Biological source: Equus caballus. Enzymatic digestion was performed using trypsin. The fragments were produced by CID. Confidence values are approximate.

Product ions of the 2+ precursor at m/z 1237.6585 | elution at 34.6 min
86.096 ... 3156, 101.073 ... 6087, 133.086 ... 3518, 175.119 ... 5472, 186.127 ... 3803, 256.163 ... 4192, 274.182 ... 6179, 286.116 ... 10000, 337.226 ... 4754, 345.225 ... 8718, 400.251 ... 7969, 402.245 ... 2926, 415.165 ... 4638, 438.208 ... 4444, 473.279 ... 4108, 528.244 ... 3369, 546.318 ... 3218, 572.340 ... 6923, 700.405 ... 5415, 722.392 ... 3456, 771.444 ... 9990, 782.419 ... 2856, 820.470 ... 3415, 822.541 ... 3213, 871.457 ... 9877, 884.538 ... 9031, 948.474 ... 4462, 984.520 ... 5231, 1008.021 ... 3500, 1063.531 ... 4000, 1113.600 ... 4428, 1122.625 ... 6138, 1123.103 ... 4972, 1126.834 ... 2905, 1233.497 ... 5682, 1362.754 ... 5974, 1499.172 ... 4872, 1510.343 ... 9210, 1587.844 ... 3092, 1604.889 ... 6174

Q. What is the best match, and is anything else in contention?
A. VMPALMDILQSDYILAQVQAVR 99%

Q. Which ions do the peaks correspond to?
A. 86.10 immonium L/I, 175.12 y1, 274.18 y2, 345.23 y3, 473.28 y4, 528.24 internal-PALMD, 572.34 y5, 700.41 y6, 771.44 y7, 871.46 b8, 884.54 y8, 984.52 b9, 1113.60 y20-H2O^2, 1122.63 y20^2, 1362.75 y12

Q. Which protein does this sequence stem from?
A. Armadillo repeat containing 12 (ARMC12, F6ZT76), residues 190 to 211.

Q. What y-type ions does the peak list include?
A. y1, y2, y3, y4, y5, y6, y7, y8, y12 and y20.

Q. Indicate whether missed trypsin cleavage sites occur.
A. It has none.

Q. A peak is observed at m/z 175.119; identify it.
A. m/z 175.119 is identified as y1, representing the last residue (R), charge 1+.